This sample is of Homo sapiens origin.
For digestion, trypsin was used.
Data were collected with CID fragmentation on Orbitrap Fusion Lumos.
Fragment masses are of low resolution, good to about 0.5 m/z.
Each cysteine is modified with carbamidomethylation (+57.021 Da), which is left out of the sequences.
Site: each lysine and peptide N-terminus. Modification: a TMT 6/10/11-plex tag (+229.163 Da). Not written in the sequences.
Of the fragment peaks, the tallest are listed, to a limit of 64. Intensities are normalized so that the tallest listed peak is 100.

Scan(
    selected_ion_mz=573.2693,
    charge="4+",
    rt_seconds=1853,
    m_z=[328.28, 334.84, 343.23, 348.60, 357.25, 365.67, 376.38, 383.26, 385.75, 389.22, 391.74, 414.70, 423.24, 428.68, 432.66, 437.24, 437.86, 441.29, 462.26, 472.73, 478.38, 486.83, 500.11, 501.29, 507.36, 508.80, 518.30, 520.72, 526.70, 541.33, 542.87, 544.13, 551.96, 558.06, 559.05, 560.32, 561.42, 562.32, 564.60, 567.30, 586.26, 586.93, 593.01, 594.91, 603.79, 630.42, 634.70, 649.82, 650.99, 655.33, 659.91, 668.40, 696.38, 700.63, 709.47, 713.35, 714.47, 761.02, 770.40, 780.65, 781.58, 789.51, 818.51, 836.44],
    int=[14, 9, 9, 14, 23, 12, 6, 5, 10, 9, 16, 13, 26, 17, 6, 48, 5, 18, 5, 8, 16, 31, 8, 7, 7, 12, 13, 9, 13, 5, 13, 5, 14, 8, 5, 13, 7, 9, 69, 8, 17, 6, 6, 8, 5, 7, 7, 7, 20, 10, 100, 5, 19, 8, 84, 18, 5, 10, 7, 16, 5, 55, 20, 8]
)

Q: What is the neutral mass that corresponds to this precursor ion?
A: The m/z less the proton mass (1.00728), all multiplied by 4, is 2289.048 Da.

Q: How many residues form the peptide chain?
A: A total of 17 residues.

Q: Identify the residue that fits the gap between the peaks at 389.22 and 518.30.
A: The separation is 129.08, consistent with glutamate (E) at residue mass 129.04.

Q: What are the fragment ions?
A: 389.22 y3 +TIR, 518.30 y4 +E, 655.33 y5 +H, 328.28 y5^2, 770.40 y6 +D, 507.36 y8^2 +NE, 542.87 y9^2 +A, 586.26 y10^2 +S, 659.91 y11^2 +F, 709.47 y12^2 +V, 789.51 y13^2 +C, 462.26 b2 +MT, 713.35 b4 +NH, 357.25 b4^2, 437.24 b5^2 +C, 486.83 b6^2 +V, 560.32 b7^2 +F, 603.79 b8^2 +S, 761.02 b11^2 +ANE, 818.51 b12^2 +D, 696.38 b10^2 or b4-17, 714.47 b4 iso1

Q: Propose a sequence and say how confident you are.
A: MTNHCVFSANEDHETIR 0.99

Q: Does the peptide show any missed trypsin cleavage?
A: None.

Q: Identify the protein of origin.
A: eIF5-mimic protein 1 (BZW2, Q9Y6E2), residues 93 to 109.

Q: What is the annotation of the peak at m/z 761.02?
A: The peak at m/z 761.02 comes from b11^2, that is, the first 11 residues (MTNHCVFSANE), charge 2+.

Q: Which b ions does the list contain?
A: b2, b4, b5, b6, b7, b8, b11 and b12.